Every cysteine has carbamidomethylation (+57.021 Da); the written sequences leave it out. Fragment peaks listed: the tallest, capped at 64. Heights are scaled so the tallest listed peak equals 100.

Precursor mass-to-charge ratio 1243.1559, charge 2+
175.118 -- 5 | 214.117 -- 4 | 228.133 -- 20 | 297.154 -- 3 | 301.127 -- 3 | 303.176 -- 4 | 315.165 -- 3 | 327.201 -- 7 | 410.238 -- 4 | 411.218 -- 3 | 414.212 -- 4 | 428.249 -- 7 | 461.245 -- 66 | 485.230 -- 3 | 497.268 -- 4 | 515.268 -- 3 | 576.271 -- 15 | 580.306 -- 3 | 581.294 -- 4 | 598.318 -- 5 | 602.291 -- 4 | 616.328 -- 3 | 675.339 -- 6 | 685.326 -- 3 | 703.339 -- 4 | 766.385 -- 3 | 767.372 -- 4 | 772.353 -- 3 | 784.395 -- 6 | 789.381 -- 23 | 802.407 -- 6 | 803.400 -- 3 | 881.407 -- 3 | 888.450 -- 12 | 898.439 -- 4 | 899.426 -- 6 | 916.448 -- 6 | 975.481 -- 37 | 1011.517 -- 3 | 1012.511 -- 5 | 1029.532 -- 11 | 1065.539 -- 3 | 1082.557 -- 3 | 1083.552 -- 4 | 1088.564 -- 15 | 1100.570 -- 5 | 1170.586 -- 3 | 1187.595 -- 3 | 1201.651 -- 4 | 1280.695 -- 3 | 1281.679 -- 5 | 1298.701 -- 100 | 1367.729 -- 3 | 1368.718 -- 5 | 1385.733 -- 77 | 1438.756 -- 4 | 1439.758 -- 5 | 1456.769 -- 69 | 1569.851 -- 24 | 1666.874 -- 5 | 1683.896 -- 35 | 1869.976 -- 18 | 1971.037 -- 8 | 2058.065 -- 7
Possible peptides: {"LNVTSTWNLASPLLSVNVDGTQR": "confident, 99%"}
PTMs: none | Molecular formula: C108H177N31O36 | Precursor mass error: -0.0 ppm | Explained intensity: 94% | Cleavages seen: 20 of 22 | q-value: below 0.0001 | Protein: Propionyl-CoA carboxylase alpha chain, mitochondrial (Pcca, Q91ZA3) | Protein positions: 586-608 | Taxon: Mus musculus | Order not fixed by the main ion series: L1-N2, G20-T21
Matched peaks:
1298.701  y12
1385.733  y13
1456.769  y14
461.245  y4
975.481  y9
1683.896  y16
1569.851  y15
789.381  y7
228.133  b2
1869.976  y17
1088.564  y10
576.271  y5
888.450  y8
1029.532  b9
1971.037  y18
327.201  b3
428.249  b4
2058.065  y19
675.339  y6
899.426  b8-NH3
916.448  b8
784.395  b7-H2O
802.407  b7
598.318  b6-H2O
175.118  y1
1281.679  y12-NH3
1368.718  y13-NH3
1666.874  y16-NH3
1012.511  b9-NH3
1439.758  y14-H2O 13C
1100.570  b10
497.268  b5-H2O
1438.756  y14-H2O
1083.552  b10-NH3
410.238  b4-H2O
303.176  y2
1201.651  y11
898.439  b8-H2O
414.212  int. WNL
214.117  int. NV
1367.729  y13-H2O
1280.695  y12-H2O
315.165  int. NVT
1011.517  b9-H2O
616.328  b6
301.127  int. WN
297.154  int. NVT-H2O
411.218  b4-NH3
1082.557  b10-H2O
772.353  y7-NH3
1187.595  b11

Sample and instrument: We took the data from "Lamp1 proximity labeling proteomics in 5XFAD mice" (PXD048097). Origin (species): Mus musculus. Proximity-labeled proteins enriched, separated by gel; gel slices reduced (DTT), alkylated (iodoacetamide), trypsin-digested in-gel, peptides extracted with 80% ACN/0.1% TFA; LC-MS/MS on Q Exactive. Conditions of this sample: treatment: proximity labeling with Lamp1 bait. Proteins were digested with trypsin. Measured on Q Exactive (HCD).